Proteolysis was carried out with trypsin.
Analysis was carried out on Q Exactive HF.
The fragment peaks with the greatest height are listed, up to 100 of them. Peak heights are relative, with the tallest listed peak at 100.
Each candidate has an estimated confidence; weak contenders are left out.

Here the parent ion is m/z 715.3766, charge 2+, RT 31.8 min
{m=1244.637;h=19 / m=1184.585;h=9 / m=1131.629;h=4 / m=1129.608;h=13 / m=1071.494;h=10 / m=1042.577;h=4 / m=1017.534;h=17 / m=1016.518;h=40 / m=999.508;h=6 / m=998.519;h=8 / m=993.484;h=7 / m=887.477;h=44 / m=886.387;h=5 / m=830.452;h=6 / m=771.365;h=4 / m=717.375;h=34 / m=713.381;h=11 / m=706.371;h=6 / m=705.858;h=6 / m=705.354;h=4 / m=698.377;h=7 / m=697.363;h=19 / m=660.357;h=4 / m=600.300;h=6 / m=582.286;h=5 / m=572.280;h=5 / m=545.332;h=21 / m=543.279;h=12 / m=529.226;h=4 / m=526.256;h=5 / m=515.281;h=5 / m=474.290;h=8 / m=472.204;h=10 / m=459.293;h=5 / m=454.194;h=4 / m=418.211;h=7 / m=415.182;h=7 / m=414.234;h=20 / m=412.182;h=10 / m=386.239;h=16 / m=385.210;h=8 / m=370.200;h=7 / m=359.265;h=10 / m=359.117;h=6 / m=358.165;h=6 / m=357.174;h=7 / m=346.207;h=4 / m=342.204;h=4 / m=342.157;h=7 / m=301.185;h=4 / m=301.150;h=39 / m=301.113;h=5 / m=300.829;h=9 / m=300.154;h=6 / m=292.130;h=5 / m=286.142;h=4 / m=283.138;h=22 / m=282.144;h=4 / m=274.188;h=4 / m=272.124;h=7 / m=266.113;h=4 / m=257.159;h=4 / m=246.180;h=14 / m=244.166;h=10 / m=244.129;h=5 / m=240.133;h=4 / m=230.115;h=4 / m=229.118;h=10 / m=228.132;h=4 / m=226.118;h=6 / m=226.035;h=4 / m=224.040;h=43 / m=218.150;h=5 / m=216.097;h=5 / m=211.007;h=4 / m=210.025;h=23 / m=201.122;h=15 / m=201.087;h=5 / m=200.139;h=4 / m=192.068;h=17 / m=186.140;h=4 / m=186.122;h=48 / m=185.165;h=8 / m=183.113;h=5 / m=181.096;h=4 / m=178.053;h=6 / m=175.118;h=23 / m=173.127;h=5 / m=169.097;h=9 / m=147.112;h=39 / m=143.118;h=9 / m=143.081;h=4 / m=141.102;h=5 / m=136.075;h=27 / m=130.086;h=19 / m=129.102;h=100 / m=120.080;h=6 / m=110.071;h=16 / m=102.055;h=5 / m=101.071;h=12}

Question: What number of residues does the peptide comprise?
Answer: Peptide length = 14 residues.

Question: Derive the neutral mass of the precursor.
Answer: First m/z − 1.00728, then × 2: 1428.739 Da.

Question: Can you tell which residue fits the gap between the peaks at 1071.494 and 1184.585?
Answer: The difference is 113.091, which corresponds to leucine or isoleucine (L/I), residue mass 113.084.

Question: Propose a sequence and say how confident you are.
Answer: GKDIEGIGDADLVK (confidence 90%)

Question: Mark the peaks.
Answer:
m/z 102.055: E immonium
m/z 129.102: y1-H2O
m/z 130.086: y1-NH3
m/z 147.112: y1
m/z 169.097: b2-NH3
m/z 186.122: b2
m/z 201.122: internal-DI-CO
m/z 228.132: internal-GIG
m/z 229.118: internal-DI
m/z 244.129: internal-KD
m/z 246.180: y2
m/z 282.144: internal-IEG-H2O
m/z 283.138: b3-H2O
m/z 300.154: internal-IEG
m/z 301.150: b3
m/z 357.174: internal-EGIG
m/z 359.117: internal-GDAD
m/z 359.265: y3
m/z 386.239: a4
m/z 414.234: b4
m/z 415.182: internal-DIEG
m/z 474.290: y4
m/z 515.281: a5
m/z 526.256: b5-NH3
m/z 543.279: b5
m/z 545.332: y5
m/z 582.286: b6-H2O
m/z 600.300: b6
m/z 660.357: y6
m/z 706.371: prec-H2O^2+
m/z 713.381: b7
m/z 717.375: y7
m/z 830.452: y8
m/z 887.477: y9
m/z 998.519: y10-H2O
m/z 999.508: y10-NH3
m/z 1016.518: y10
m/z 1071.494: b11
m/z 1129.608: y11
m/z 1184.585: b12
m/z 1244.637: y12

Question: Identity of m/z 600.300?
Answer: m/z 600.300 = b6; the first 6 residues (GKDIEG), charge 1+.